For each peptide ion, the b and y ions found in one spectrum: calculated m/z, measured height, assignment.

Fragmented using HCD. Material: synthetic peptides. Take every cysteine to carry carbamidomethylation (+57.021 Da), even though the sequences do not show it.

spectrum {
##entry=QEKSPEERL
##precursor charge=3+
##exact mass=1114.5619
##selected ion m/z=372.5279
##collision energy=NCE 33
288.203 ... 270 y2
322.174 ... 200 y5++
417.246 ... 999 y3
546.288 ... 779 y4
643.341 ... 639 y5
730.373 ... 270 y6
}

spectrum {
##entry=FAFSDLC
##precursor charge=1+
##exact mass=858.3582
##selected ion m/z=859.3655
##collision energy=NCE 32
179.048 ... 999 y1
219.113 ... 999 b2
292.133 ... 639 y2
366.181 ... 330 b3
407.159 ... 70 y3
453.213 ... 90 b4
494.192 ... 120 y4
568.240 ... 310 b5
641.260 ... 130 y5
681.324 ... 50 b6
}

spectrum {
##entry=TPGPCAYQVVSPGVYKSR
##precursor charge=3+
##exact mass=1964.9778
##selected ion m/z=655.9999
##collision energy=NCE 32
175.119 ... 120 y1
199.108 ... 60 b2
256.129 ... 20 b3
262.151 ... 50 y2
277.158 ... 30 y4++
326.692 ... 10 y5++
355.203 ... 60 y6++
390.246 ... 60 y3
403.730 ... 699 y7++
447.246 ... 290 y8++
496.780 ... 40 y9++
513.213 ... 30 b5
546.314 ... 10 y10++
553.309 ... 230 y4
584.250 ... 200 b6
610.343 ... 10 y11++
652.378 ... 90 y5
691.875 ... 20 y12++
709.399 ... 260 y6
747.313 ... 200 b7
806.452 ... 999 y7
855.935 ... 30 y15++
875.372 ... 460 b8
884.446 ... 60 y16++
893.484 ... 839 y8
974.440 ... 350 b9
992.552 ... 290 y9
1073.508 ... 40 b10
1091.621 ... 80 y10
1219.679 ... 10 y11
}

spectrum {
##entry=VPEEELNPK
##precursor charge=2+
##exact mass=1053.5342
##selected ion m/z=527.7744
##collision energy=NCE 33
147.113 ... 50 y1
197.128 ... 50 b2
244.166 ... 300 y2
326.171 ... 20 b3
358.208 ... 90 y3
455.214 ... 10 b4
471.293 ... 90 y4
478.240 ... 999 y8++
600.335 ... 70 y5
729.378 ... 280 y6
858.420 ... 330 y7
955.473 ... 120 y8
}

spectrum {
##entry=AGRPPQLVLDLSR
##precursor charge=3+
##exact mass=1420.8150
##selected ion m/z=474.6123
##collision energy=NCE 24
175.119 ... 20 y1
240.140 ... 20 b5++
262.151 ... 40 y2
285.167 ... 40 b3
302.177 ... 70 y5++
304.169 ... 250 b6++
351.711 ... 50 y6++
360.711 ... 450 b7++
375.235 ... 160 y3
382.220 ... 10 b4
410.245 ... 270 b8++
466.787 ... 50 b9++
490.262 ... 440 y4
569.335 ... 20 y10++
603.346 ... 999 y5
607.331 ... 290 b6
647.385 ... 10 y11++
675.896 ... 60 y12++
702.414 ... 320 y6
720.415 ... 450 b7
815.499 ... 180 y7
819.484 ... 150 b8
}

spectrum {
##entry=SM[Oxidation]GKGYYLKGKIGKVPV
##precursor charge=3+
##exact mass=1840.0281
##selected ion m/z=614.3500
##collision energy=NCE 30
215.139 ... 999 y2
235.075 ... 70 b2
292.096 ... 20 b3
314.207 ... 40 y3
399.266 ... 30 y8++
420.191 ... 10 b4
463.313 ... 30 y9++
499.324 ... 20 y5
612.408 ... 40 y6
615.321 ... 40 b11++
640.276 ... 20 b6
671.863 ... 20 b12++
711.429 ... 30 y13++
764.421 ... 90 b14++
797.524 ... 50 y8
803.339 ... 40 b7
803.988 ... 80 y15++
813.955 ... 410 b15++
916.423 ... 50 b8
925.619 ... 20 y9
1044.518 ... 10 b9
}

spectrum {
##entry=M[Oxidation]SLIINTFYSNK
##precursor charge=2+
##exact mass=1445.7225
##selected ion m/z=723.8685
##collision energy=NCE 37
147.113 ... 90 y1
235.075 ... 999 b2
261.156 ... 200 y2
348.159 ... 989 b3
461.243 ... 80 b4
511.251 ... 360 y4
658.320 ... 150 y5
759.367 ... 110 y6
873.410 ... 180 y7
986.494 ... 190 y8
1099.578 ... 80 y9
1212.662 ... 20 y10
}

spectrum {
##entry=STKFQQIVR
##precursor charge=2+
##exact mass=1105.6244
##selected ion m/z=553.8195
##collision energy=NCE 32
175.119 ... 160 y1
189.087 ... 50 b2
274.187 ... 60 y2
317.182 ... 40 b3
387.271 ... 70 y3
459.780 ... 460 y7++
464.250 ... 80 b4
510.303 ... 100 y8++
515.330 ... 140 y4
592.309 ... 20 b5
643.389 ... 430 y5
720.367 ... 10 b6
790.457 ... 999 y6
918.552 ... 240 y7
}

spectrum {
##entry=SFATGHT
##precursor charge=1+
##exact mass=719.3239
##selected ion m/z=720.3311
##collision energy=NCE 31
235.108 ... 280 b2
257.124 ... 999 y2
306.145 ... 150 b3
314.146 ... 629 y3
407.193 ... 70 b4
415.194 ... 490 y4
486.231 ... 320 y5
601.273 ... 609 b6
633.299 ... 80 y6
}

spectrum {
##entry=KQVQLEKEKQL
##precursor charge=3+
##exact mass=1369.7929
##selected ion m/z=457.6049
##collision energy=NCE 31
132.102 ... 772 y1
257.161 ... 318 b2
260.160 ... 409 y2
356.229 ... 818 b3
388.255 ... 590 y3
484.288 ... 363 b4
492.280 ... 500 b8++
517.298 ... 454 y4
556.327 ... 681 b9++
597.372 ... 454 b5
620.356 ... 272 b10++
645.393 ... 999 y5
726.414 ... 272 b6
774.436 ... 454 y6
887.520 ... 318 y7
}

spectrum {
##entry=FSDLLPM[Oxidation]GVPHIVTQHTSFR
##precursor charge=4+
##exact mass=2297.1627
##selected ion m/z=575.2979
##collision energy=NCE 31
175.119 ... 25 y1
235.108 ... 137 b2
322.187 ... 12 y2
324.167 ... 25 y5++
350.135 ... 262 b3
409.219 ... 37 y3
438.720 ... 50 y7++
441.570 ... 37 y11+++
463.219 ... 87 b4
488.254 ... 37 y8++
510.267 ... 100 y4
542.612 ... 25 y14+++
544.796 ... 62 y9++
574.963 ... 999 y15+++
576.303 ... 75 b5
612.658 ... 100 y16+++
613.325 ... 112 y10++
647.326 ... 112 y5
661.852 ... 400 y11++
662.342 ... 300 b12++
739.897 ... 125 y13++
775.385 ... 62 y6
813.414 ... 112 y14++
861.941 ... 450 y15++
876.432 ... 150 y7
918.483 ... 112 y16++
975.501 ... 175 y8
1088.585 ... 75 y9
1225.644 ... 12 y10
1322.696 ... 112 y11
1323.677 ... 75 b12
}